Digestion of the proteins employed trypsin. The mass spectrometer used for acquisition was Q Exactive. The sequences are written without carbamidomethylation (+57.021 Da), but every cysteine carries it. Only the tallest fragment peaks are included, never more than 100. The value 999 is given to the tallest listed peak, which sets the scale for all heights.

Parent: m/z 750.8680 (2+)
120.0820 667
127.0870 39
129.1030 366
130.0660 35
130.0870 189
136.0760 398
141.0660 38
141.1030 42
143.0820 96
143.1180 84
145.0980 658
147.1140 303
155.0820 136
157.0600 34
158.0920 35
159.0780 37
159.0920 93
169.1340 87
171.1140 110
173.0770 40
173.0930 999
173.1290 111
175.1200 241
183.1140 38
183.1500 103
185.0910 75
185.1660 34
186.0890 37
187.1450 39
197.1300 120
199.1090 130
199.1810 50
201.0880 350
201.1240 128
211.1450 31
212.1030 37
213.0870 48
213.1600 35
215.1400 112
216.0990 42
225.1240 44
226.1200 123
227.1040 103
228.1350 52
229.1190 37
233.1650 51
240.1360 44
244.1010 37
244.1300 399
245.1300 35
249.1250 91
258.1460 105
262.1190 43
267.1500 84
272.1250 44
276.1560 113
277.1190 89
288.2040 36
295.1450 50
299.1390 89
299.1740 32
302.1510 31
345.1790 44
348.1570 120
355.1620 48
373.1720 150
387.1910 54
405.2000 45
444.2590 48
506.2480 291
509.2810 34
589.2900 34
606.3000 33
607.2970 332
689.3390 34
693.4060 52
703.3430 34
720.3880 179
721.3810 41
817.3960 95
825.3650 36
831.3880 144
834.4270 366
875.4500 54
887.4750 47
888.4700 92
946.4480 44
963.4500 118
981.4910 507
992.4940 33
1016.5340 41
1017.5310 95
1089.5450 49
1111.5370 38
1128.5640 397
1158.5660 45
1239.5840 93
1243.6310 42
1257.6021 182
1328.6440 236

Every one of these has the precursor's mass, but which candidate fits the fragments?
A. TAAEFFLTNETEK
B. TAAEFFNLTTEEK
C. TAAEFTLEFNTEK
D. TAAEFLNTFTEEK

The answer is TAAEFFNLTTEEK, option B. Counting the matched b and y ions gives 11 for A, 14 for B, 9 for C and 11 for D.

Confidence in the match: firm, 99%
Fragment annotation:
y1 147.1140
y2 276.1560
y3 405.2000
y4 506.2480
y5 607.2970
y6 720.3880
y7 834.4270
y8 981.4910
y9 1128.5640
y10 1257.6021
y11 1328.6440
b2 173.0930
b3 244.1300
b4 373.1720
y1-18 129.1030
y1-17 130.0870
y2-18 258.1460
y3-18 387.1910
y5-18 589.2900
y7-17 817.3960
y9-17 1111.5370
y10-18 1239.5840
b2-18 155.0820
b3-18 226.1200
b4-18 355.1620
a2 145.0980
a4 345.1790
AA internal 143.0820
LT-28 internal 187.1450
LT-18 internal 197.1300
AE internal 201.0880
LT internal 215.1400
NL internal 228.1350
EF-28 internal 249.1250
FN internal 262.1190
FF-28 internal 267.1500
AAE internal 272.1250
EF internal 277.1190
FF internal 295.1450
AEF internal 348.1570
Imm-F 120.0820